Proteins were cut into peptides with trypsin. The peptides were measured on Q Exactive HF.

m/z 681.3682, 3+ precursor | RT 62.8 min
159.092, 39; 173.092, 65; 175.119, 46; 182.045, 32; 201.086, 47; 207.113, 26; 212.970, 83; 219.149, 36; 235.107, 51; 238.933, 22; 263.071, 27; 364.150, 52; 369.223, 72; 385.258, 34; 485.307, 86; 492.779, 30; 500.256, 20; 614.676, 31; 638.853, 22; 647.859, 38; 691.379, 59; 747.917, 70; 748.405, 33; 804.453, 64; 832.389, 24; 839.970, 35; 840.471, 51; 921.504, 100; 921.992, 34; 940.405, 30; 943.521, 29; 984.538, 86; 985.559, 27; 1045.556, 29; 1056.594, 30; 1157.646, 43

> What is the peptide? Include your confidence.
AEYALLSHTLEEATKPLR
Match probability: 0.99
Alternatives: -

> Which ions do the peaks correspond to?
a2 173.09
y1 175.12
b2 201.09
internal YA-CO 207.11
internal YA 235.11
b3 364.15
y3 385.26
y16+++ 614.68
y11-H2O++ 638.85
y11++ 647.86
y12++ 691.38
y13++ 747.92
y14++ 804.45
y15++ 839.97
y15++ 13C 840.47
y16++ 921.50
y8 943.52
y9 1056.59
y10 1157.65